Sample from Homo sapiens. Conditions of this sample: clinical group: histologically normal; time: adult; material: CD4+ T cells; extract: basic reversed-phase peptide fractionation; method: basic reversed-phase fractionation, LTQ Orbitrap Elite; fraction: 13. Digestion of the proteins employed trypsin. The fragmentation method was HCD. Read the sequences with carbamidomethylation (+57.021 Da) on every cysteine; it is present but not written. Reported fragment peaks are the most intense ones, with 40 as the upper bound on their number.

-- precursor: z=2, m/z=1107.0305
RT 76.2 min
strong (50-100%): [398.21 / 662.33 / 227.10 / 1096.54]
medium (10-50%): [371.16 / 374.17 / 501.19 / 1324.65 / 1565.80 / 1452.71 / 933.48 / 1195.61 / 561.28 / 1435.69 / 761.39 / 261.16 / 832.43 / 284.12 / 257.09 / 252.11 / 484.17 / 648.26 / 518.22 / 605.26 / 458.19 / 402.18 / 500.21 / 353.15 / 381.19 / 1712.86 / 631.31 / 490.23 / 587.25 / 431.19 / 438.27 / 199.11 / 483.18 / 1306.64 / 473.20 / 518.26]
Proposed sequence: (+43.01)-SSGPEFLQEVYTAVTYHNK
ID confidence: very high
Next best: n/a
Mods: carbamylation on the N-terminus
Elemental formula: C99H145N25O33
Calculated monoisotopic mass: 2212.0437 Da
Mass error: +1.3 ppm
Backbone bonds with an ion: 13 of 18
Protein's organism: Homo sapiens
Stretches of unproven order: S1-E5, N18-K19
Assignments:
y3: 398.21
y5: 662.33
int(PE): 227.10
y9: 1096.54
int(SGPE): 371.16
int(PEF): 374.17
b5: 501.19
y11: 1324.65
y13: 1565.80
y12: 1452.71
y8: 933.48
y10: 1195.61
y4: 561.28
y12-NH3: 1435.69
y6: 761.39
y2: 261.16
y7: 832.43
int(GPE): 284.12
b3-H2O: 257.09
int(HN): 252.11
b6: 648.26
int(TYH): 402.18
y3-NH3: 381.19
y14: 1712.86
int(GPEF): 431.19
int(PE-CO): 199.11
b5-H2O: 483.18
y11-H2O: 1306.64
a5: 473.20
int(EFLQ): 518.26